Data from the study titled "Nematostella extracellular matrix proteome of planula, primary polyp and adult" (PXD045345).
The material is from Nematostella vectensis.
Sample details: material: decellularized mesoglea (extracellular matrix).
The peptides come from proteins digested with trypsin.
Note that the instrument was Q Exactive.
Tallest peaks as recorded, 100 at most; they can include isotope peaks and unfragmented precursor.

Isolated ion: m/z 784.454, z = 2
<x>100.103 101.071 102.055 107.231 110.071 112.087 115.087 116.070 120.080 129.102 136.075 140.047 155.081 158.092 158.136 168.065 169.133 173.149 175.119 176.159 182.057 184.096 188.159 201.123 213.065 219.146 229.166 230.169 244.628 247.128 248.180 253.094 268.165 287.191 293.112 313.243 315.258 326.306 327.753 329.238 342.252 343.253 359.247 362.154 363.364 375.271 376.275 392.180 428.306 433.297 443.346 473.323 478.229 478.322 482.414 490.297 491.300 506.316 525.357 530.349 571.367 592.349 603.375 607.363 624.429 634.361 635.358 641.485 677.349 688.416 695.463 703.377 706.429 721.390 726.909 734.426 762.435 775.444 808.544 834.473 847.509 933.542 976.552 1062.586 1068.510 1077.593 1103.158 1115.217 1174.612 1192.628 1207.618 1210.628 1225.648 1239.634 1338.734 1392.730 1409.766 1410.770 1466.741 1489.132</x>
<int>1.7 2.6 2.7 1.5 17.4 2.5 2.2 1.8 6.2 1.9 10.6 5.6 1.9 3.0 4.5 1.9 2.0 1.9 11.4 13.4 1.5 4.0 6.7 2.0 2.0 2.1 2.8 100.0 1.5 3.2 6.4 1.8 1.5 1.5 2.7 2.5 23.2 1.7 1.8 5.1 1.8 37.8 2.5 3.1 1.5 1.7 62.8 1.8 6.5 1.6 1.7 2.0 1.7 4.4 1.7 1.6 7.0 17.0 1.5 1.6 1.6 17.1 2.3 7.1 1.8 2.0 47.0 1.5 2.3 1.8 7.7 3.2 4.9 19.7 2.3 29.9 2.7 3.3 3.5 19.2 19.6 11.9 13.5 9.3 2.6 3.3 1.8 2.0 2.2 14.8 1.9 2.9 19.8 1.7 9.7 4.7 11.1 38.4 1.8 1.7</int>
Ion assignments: 376.275 -> y1 +K[TMT6plex]; 491.300 -> y2 +D; 592.349 -> y3 +T; 721.390 -> y4 +E; 834.473 -> y5 +I; 933.542 -> y6 +V; 1062.586 -> y7 +E; 1225.648 -> y8 +Y; 343.253 -> b1 +[TMT6plex]-L; 506.316 -> b2 +Y; 635.358 -> b3 +E; 734.426 -> b4 +V; 847.509 -> b5 +I; 976.552 -> b6 +E; 1077.593 -> b7 +T; 1192.628 -> b8 +D; 359.247 -> y1-NH3; 703.377 -> y4-H2O; 1174.612 -> b8-H2O; 315.258 -> a1; 478.322 -> a2; 607.363 -> a3; 706.429 -> a4; 775.444 -> precursor-H2O²⁺; 293.112 -> int(YE); 392.180 -> int(YEV); 102.055 -> imm. E; 136.075 -> imm. Y; 230.169 -> cleaved tag
Best hit: [TMT6plex]-LYEVIETDK[TMT6plex]
Chance of being right: 0.99
Calculated monoisotopic mass: 1566.8911 Da | Matched intensity: 66% | Cleavages seen: 8 of 8 | Neutral mass: 1566.893 Da | Residues whose order the peaks leave open: none